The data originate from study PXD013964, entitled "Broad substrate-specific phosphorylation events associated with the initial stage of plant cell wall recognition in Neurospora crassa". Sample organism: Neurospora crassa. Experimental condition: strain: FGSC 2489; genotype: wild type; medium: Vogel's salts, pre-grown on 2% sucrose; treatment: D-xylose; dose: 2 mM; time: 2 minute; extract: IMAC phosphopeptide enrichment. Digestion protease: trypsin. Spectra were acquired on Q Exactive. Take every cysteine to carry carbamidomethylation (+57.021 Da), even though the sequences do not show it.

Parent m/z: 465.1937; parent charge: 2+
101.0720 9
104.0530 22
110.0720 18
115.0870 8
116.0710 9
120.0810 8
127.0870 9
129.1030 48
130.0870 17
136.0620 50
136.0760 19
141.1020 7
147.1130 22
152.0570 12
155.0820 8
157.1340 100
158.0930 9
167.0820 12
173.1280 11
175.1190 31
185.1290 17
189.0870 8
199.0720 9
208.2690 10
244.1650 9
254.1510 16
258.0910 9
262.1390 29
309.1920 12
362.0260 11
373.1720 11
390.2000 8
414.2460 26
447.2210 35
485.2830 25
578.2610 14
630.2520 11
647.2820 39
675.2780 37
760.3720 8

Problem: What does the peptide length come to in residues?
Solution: The peptide has 8 residues.

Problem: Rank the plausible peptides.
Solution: {"ALS(+79.97)MGQDK": "secure, 99%"}

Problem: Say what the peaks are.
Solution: immonium Q = 101.0720, immonium M = 104.0530, y1-H2O = 129.1030, y1-NH3 = 130.0870, y1 = 147.1130, a2 = 157.1340, b2 = 185.1290, b3-H3PO4 = 254.1510, y2 = 262.1390, y3-NH3 = 373.1720, y3 = 390.2000, y4 = 447.2210, y5 = 578.2610, y6-H3PO4 = 647.2820, y7-H3PO4 = 760.3720

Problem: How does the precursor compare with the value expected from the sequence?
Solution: From the calculated m/z, 465.1935, an error of +0.3 ppm follows.

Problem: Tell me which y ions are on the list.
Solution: y1, y2, y3, y4 and y5.

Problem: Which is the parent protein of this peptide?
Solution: Uncharacterized protein (NCU01908, Q7SH98), residues 885 to 892.

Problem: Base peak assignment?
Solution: m/z 157.1340, ion a2, the first 2 residues (AL), charge 1+, minus CO.